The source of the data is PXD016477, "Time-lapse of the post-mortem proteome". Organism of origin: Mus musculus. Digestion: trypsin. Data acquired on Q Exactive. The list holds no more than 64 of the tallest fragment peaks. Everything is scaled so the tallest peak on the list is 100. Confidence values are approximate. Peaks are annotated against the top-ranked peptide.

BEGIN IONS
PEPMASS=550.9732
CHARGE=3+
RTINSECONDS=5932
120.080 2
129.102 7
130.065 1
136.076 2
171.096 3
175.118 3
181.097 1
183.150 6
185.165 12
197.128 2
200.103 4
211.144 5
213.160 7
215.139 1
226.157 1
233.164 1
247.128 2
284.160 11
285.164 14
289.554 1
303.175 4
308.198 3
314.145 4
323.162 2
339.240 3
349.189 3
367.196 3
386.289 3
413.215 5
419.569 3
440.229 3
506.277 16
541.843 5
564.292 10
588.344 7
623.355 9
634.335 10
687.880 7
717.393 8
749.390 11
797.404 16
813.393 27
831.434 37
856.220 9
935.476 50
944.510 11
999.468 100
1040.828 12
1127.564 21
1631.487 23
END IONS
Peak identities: 175.118 y1+ +R, 506.277 y4+ +SMI, 634.335 y5+ +Q, 797.404 y6+ +Y, 999.468 y7+ +W(ox), 1127.564 y8+ +K, 564.292 y8++, 213.160 b2+ +VL, 185.165 a2+, 339.240 int(PLK), 136.076 immonium Y
Leading candidate: VLTPLKW(ox)YQSMIR (0.60)
Observed mass: 1649.898 Da